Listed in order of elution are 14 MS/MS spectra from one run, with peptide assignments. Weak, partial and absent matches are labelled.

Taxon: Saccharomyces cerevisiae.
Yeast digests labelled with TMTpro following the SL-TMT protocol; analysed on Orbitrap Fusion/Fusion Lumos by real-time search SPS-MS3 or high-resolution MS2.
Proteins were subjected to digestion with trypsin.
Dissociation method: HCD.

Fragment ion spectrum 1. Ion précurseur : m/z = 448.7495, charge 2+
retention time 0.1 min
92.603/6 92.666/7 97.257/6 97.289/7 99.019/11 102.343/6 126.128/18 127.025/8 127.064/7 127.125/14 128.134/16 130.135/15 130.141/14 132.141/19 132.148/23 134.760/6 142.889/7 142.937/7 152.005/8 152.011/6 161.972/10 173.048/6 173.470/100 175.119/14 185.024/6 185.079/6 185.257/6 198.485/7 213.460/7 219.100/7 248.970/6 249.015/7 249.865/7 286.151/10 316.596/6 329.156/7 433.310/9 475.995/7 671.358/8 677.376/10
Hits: unassigned

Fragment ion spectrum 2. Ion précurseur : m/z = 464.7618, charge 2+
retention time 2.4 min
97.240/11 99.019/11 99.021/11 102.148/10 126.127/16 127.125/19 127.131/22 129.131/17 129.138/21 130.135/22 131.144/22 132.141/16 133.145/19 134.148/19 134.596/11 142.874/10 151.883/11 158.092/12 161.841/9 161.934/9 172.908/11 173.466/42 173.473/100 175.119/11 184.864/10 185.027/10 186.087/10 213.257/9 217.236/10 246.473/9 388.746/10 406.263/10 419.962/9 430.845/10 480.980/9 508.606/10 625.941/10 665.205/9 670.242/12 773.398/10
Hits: no confident match

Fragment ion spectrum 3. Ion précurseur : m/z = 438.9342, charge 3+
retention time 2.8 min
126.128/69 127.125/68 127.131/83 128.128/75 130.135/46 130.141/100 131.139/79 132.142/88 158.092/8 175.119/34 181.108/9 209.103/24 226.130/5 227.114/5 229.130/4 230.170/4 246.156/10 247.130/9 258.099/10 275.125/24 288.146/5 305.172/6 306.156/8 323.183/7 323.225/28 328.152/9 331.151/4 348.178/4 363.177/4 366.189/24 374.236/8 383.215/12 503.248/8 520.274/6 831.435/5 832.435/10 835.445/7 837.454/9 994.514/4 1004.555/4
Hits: unknown

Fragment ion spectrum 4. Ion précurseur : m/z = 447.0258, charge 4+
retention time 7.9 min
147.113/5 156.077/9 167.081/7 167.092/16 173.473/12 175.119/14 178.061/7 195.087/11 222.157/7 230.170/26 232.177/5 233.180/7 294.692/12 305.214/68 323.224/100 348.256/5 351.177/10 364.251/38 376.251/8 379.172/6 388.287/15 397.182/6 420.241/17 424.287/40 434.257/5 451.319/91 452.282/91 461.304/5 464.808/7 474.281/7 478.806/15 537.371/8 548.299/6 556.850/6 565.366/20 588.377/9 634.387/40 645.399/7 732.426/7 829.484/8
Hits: unknown

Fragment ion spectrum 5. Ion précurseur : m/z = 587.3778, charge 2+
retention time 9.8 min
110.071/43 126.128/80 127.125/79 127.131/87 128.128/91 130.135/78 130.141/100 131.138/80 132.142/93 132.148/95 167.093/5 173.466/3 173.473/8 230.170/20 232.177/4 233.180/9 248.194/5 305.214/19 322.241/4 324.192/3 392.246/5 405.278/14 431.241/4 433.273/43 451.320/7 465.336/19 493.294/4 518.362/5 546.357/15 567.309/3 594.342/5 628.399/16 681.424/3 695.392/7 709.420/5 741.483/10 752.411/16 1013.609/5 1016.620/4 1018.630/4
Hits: no peptide assigned

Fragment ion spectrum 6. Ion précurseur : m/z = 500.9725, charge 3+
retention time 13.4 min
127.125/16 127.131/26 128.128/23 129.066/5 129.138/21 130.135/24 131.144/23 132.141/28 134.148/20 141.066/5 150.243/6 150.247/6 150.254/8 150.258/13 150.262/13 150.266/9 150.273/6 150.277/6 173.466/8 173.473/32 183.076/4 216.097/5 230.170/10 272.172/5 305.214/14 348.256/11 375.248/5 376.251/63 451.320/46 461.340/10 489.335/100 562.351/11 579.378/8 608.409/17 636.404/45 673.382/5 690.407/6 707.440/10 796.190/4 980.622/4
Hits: none found

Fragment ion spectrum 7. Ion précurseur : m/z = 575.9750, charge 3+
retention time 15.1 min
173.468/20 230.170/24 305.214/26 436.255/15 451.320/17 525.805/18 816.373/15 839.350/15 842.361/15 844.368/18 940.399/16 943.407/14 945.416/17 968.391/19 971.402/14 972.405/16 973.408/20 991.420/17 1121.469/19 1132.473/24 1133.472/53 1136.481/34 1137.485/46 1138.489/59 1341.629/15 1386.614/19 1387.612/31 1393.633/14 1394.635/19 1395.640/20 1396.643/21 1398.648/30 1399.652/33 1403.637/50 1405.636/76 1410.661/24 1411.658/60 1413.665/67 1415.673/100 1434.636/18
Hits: no reliable match

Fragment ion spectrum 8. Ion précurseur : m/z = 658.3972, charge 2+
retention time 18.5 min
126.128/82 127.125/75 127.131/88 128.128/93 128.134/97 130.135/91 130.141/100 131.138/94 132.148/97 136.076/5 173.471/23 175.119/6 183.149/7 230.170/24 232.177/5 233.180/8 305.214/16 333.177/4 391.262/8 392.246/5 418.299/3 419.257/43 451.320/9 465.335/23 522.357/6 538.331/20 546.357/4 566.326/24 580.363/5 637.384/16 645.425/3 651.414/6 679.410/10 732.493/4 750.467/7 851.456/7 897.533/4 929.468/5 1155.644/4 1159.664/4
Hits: no peptide assigned

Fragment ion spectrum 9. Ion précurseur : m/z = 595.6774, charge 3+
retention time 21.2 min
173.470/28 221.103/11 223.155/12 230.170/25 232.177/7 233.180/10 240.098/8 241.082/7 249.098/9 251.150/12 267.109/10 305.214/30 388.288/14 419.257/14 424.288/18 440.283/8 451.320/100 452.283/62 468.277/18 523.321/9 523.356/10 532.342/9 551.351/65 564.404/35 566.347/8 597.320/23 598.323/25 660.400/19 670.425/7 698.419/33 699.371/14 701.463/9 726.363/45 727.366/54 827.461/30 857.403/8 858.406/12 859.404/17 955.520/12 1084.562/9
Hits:
* [+304.2054]-FVFEQEHLK[+304.2054] (prob. 98%)
Marked peaks:
  223.155 HL-28 internal
  249.098 EH-18 internal
  251.150 HL internal
  267.109 EH internal
  305.214 intact tag
  424.288 a1
  451.320 y1
  452.283 b1
  523.356 a2
  551.351 b2
  564.404 y2
  670.425 a3
  698.419 b3
  701.463 y3
  827.461 b4
  955.520 b5
  1084.562 b6

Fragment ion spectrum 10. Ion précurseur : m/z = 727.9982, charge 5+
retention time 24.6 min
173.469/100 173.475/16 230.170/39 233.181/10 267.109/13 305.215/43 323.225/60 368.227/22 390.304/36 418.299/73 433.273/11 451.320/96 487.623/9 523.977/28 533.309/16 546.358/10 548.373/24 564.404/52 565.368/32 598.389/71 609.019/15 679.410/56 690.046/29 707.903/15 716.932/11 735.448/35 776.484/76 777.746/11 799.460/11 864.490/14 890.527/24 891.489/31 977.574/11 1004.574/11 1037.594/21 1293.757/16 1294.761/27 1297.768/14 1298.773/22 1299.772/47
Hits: unassigned

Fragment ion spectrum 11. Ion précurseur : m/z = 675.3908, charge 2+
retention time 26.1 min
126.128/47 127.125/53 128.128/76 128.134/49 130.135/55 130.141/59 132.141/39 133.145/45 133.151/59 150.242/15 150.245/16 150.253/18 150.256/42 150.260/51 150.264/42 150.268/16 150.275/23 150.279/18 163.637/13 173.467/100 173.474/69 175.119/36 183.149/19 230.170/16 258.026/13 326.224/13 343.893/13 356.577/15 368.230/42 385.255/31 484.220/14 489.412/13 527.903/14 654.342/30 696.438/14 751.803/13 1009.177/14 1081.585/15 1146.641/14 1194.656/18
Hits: no reliable match

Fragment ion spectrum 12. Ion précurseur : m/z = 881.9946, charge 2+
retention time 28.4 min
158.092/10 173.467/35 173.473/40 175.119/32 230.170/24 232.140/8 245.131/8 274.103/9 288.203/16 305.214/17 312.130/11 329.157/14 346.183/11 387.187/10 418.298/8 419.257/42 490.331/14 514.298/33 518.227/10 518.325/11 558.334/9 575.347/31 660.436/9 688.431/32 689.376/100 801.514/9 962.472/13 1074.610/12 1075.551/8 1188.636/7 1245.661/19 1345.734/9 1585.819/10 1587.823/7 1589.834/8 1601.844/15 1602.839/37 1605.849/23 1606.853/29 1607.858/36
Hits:
* [+304.2054]-NVGIITGDMLVNGR (prob. 90%)
Marked peaks:
  158.092 y1-17
  175.119 y1
  232.140 y2
  245.131 ML internal
  274.103 TGD internal
  305.214 intact tag
  329.157 y3-17
  346.183 y3
  387.187 ITGD internal
  419.257 b1
  490.331 a2
  518.325 b2
  558.334 y5
  575.347 b3
  660.436 a4
  688.431 b4
  689.376 y6
  801.514 b5
  962.472 y9
  1074.610 b8
  1075.551 y10
  1188.636 y11
  1245.661 y12

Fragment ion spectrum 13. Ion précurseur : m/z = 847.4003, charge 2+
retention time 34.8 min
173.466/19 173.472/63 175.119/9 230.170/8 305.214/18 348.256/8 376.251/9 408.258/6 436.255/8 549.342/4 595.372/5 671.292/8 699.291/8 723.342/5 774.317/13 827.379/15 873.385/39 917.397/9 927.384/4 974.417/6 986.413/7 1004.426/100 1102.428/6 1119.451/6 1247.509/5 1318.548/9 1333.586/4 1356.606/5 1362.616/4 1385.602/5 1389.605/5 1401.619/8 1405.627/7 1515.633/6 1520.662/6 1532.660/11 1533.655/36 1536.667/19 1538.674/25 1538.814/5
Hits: unidentified

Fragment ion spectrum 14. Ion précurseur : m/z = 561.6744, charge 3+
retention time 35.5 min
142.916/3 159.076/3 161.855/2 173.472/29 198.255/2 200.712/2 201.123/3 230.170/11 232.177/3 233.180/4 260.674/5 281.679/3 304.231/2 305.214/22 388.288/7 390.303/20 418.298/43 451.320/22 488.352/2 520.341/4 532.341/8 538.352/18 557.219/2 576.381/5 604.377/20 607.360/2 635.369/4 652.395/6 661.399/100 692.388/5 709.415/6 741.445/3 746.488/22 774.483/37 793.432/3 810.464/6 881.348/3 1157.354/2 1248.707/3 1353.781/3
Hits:
* [+304.2054]-LWGLVTGNSK[+304.2054] (prob. 99%)
Marked peaks:
  159.076 TG internal
  201.123 VT internal
  260.674 y2-18(2+)
  305.214 intact tag
  390.303 a1
  418.298 b1
  451.320 y1
  520.341 y2-18
  538.352 y2
  576.381 a2
  604.377 b2
  635.369 y3-17
  652.395 y3
  661.399 b3
  692.388 y4-17
  709.415 y4
  746.488 a4
  774.483 b4
  793.432 y5-17
  810.464 y5